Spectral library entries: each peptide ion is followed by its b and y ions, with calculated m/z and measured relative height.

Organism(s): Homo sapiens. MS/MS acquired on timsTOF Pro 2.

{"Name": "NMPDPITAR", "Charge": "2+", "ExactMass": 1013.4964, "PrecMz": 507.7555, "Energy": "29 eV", "productMz": [347.204,460.288,557.341,672.367,769.420], "h": [19,14,78,32,100], "annotation": ["y3","y4","y5","y6","y7"]}

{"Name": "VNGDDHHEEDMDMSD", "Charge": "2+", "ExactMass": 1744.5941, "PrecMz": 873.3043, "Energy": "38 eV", "productMz": [467.144,904.354,1245.415,1279.464,1394.491], "h": [85,100,8,23,74], "annotation": ["y4","b8","y10","b11","b12"]}

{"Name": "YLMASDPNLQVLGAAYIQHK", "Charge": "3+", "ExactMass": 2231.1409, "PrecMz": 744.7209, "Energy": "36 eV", "productMz": [277.155,408.195,566.264,614.346,670.888,681.291,688.378,727.909,759.415,776.436,830.452,833.949,877.465,887.473,892.387,912.984,978.504,1000.557,1099.626,1133.530,1227.684,1232.598], "h": [59,51,35,100,29,58,32,52,87,45,31,40,45,42,30,42,37,22,40,37,26,21], "annotation": ["b2","b3","b5","y11^2","y12^2","b6","y5","y13^2","y6","y14^2","y7","y15^2","y16^2","y8","b8","y17^2","y18^2","y9","y10","b10","y11","b11"]}

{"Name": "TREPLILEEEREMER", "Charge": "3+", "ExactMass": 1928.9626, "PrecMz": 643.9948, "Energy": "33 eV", "productMz": [387.199,425.198,435.202,667.324,710.420,772.393,813.911,823.504,836.914,1081.589], "h": [73,100,55,86,39,56,60,13,50,33], "annotation": ["b3","y6^2","y3","y10^2","b6","y12^2","b13^2","b7","y13^2","b9"]}

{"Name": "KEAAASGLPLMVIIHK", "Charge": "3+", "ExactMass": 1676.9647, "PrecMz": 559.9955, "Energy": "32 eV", "productMz": [284.172,329.182,397.256,400.219,413.227,427.270,471.256,475.796,510.340,558.288,609.408,615.310,641.365,728.394,740.449,853.533,938.531,950.586,1069.571,1168.639,1207.723,1278.760], "h": [19,18,47,56,34,50,59,67,46,34,61,100,31,76,57,62,32,53,18,23,19,15], "annotation": ["y2","b3","y3","b4","b9^2","y7^2","b5","y8^2","y4","b6","y5","b7","b13^2","b8","y6","y7","b10","y8","b11","b12","y11","y12"]}

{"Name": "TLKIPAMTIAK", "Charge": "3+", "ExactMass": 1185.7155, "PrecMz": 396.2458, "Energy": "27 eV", "productMz": [215.139,218.150,331.234,432.282,456.318,563.322,624.408,731.412,755.448,844.496], "h": [8,61,34,44,88,52,35,100,26,36], "annotation": ["b2","y2","y3","y4","b4","y5","b6","y7","b7","y8"]}

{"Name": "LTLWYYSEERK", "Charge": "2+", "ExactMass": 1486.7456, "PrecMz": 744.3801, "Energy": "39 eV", "productMz": [328.223,561.299,648.331,811.394,974.458,1160.537,1273.621], "h": [99,69,100,65,94,85,31], "annotation": ["b3","y4","y5","y6","y7","y8","y9"]}

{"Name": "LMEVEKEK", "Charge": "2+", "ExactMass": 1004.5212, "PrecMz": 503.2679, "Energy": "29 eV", "productMz": [276.155,374.174,533.293,602.285,632.361,730.380,761.404,859.423,892.444], "h": [37,29,40,27,35,34,100,22,15], "annotation": ["y2","b3","y4","b5","y5","b6","y6","b7","y7"]}

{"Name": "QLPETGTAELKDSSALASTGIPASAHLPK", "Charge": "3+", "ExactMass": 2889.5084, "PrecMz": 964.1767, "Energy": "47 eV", "productMz": [494.309,569.293,626.314,717.409,723.415,820.468,933.552,1161.619,1249.690,1283.648,1325.190], "h": [55,76,99,7,70,48,75,55,81,78,100], "annotation": ["y4","b5","b6","y15^2","y7","y8","y9","y24^2","y13","b12","y27^2"]}